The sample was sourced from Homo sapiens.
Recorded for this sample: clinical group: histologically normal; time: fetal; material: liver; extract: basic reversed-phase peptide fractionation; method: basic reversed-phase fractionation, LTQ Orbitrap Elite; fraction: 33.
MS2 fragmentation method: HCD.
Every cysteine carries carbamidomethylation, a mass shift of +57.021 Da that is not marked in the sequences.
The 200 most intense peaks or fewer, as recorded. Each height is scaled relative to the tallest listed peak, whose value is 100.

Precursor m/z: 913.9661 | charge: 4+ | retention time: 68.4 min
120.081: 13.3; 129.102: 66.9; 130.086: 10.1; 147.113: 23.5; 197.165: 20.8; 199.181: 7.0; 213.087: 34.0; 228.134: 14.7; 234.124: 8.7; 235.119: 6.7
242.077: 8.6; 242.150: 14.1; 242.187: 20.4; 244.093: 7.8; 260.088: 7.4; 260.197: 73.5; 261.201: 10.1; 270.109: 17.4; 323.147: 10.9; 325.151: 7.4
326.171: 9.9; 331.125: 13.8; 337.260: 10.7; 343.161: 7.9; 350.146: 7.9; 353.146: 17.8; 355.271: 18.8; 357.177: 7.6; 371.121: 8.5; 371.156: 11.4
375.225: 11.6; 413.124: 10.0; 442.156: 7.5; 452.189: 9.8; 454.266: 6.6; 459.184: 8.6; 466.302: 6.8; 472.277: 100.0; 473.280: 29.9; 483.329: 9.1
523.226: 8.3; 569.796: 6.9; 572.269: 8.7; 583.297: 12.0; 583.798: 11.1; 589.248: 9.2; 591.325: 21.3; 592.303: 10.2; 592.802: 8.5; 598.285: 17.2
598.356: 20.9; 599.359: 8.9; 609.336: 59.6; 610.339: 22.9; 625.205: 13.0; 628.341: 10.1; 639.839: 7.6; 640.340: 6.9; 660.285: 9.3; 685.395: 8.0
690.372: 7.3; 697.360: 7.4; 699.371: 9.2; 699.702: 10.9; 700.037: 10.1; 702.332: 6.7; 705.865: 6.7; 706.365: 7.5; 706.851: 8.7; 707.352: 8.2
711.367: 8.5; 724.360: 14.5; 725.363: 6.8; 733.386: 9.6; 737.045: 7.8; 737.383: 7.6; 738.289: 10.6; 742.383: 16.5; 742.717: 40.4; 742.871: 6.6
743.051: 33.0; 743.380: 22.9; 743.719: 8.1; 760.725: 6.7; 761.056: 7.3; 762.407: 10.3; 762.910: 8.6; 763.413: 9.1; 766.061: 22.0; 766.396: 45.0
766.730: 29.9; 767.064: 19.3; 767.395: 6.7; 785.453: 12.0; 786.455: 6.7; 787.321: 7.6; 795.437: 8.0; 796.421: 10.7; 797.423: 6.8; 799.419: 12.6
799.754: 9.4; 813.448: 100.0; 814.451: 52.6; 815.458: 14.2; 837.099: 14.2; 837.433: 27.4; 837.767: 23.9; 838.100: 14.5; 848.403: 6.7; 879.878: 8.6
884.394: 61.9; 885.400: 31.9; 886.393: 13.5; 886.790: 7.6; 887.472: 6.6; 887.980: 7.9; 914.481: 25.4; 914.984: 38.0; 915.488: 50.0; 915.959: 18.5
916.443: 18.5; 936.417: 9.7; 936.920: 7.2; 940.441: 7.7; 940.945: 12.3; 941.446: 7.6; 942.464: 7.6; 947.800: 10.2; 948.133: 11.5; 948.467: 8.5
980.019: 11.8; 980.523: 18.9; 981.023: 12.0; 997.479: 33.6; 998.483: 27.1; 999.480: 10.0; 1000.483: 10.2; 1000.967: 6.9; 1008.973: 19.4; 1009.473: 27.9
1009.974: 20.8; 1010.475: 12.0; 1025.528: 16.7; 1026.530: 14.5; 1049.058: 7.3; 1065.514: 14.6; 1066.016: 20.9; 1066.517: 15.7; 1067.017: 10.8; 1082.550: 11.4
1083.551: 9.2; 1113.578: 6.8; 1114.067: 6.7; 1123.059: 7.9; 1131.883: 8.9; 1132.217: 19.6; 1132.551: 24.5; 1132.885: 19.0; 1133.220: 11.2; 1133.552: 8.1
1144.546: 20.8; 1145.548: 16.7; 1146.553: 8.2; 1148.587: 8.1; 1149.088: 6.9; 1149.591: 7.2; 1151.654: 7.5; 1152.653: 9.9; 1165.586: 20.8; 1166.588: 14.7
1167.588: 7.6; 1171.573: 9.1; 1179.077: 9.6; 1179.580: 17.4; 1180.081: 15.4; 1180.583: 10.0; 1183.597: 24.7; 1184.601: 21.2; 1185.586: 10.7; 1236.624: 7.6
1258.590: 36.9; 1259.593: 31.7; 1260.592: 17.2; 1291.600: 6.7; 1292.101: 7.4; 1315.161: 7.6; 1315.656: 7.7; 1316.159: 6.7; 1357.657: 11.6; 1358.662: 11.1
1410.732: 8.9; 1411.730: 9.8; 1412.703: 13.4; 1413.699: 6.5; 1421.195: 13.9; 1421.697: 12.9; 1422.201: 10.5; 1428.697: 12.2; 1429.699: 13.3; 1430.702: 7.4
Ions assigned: 147.11: y1 +K; 260.20: y2 +I; 375.23: y3 +D; 472.28: y4 +P; 609.34: y5 +H; 724.36: y6 +D; 884.39: y7 +C; 997.48: y8 +I; 1144.55: y9 +F; 1258.59: y10 +N; 1357.66: y11 +V; 1428.70: y12 +A; 940.44: y16 2+; 1008.97: y17 2+ +H; 1065.51: y18 2+ +I; 1179.08: y20 2+ +NI; 242.19: b2 +KL; 355.27: b3 +L; 483.33: b4 +Q; 598.36: b5 +D; 685.40: b6 +S; 813.45: b8 +GA; 1025.53: b10 +PD; 1082.55: b11 +G; 1183.60: b12 +T; 592.30: b12 2+; 1410.73: b14 +LN; 705.87: b14 2+; 762.41: b15 2+ +I; 887.47: b17 2+ +IH; 980.02: b19 2+ +GQ; 699.37: b20 3+ +H; 742.38: b21 3+ +E; 1148.59: b22 2+ +A; 766.06: b22 3+; 837.10: b24 3+ +VN; 1131.88: b31 3+; 129.10: y1-H2O; 130.09: y1-NH3; 454.27: y4-H2O; 591.33: y5-H2O; 337.26: b3-H2O; 466.30: b4-NH3; 795.44: b8-H2O; 796.42: b8-NH3; 1165.59: b12-H2O; 583.30: b12-H2O 2+; 639.84: b13-H2O 2+; 785.45: a8; 213.09: internal PD; 228.13: internal LN; 235.12: internal HP; 242.08: internal DSG-H2O; 242.15: internal LQ; 244.09: internal QD; 260.09: internal DSG; 270.11: internal PDG; 323.15: internal HGQ; 326.17: internal PDI; 331.13: internal QDS; 350.15: internal DHP; 357.18: internal LQD; 371.16: internal PDGT; 413.12: internal CDH; 452.19: internal GQHE; 598.29: internal PDGTLN; 120.08: imm. F; 261.20: y2 iso1; 473.28: y4 iso1; 583.80: b12-H2O 2+ iso1; 592.80: b12 2+ iso1; 599.36: b5 iso1; 610.34: y5 iso1; 640.34: b13-H2O 2+ iso1; 699.70: b20 3+ iso1; 700.04: b20 3+ iso2; 706.37: b14 2+ iso1; 725.36: y6 iso1; 742.72: b21 3+ iso1; 743.05: b21 3+ iso2; 743.38: b21 3+ iso3; 762.91: b15 2+ iso1; 763.41: b15 2+ iso2; 766.40: b22 3+ iso1; 766.73: b22 3+ iso2; 767.06: b22 3+ iso3; 786.46: a8 iso1; 797.42: b8-NH3 iso1; 814.45: b8 iso1; 815.46: b8 iso2; 837.43: b24 3+ iso1; 837.77: b24 3+ iso2; 838.10: b24 3+ iso3; 885.40: y7 iso1; 887.98: b17 2+ iso1; 940.95: y16 2+ iso1; 941.45: y16 2+ iso2; 980.52: b19 2+ iso1; 981.02: b19 2+ iso2; 998.48: y8 iso1; 999.48: y8 iso2; 1000.48: y8 iso3; 1009.47: y17 2+ iso1; 1009.97: y17 2+ iso2; 1010.48: y17 2+ iso3; 1026.53: b10 iso1; 1066.02: y18 2+ iso1; 1066.52: y18 2+ iso2; 1067.02: y18 2+ iso3; 1083.55: b11 iso1; 1132.22: b31 3+ iso1; 1132.55: b31 3+ iso2; 1132.89: b31 3+ iso3; 1145.55: y9 iso1; 1146.55: y9 iso2; 1149.09: b22 2+ iso1; 1149.59: b22 2+ iso2; 1166.59: b12-H2O iso1; 1167.59: b12-H2O iso2; 1179.58: y20 2+ iso1; 1180.08: y20 2+ iso2; 1180.58: y20 2+ iso3; 1184.60: b12 iso1; 1259.59: y10 iso1; 1260.59: y10 iso2; 1358.66: y11 iso1; 1411.73: b14 iso1; 1429.70: y12 iso1; 1430.70: y12 iso2
First choice: KLLQDSGAPDGTLNIIHGQHEAVNFICDHPDIK [confident]
PTMs: only the fixed ones
Chemical formula: C159H250N46O51S
Calculated monoisotopic mass: 3651.8104 Da
Error: +6.8 ppm
Explained intensity: 76%
From protein: Methylmalonate-semialdehyde/malonate-semialdehyde dehydrogenase [acylating], mitochondrial (ALDH6A1, Q02252)
Species: Homo sapiens
Measured neutral mass: 3651.835 Da
Order not shown by the fragments: K1-L2, G7-A8, P9-D10, G18-Q19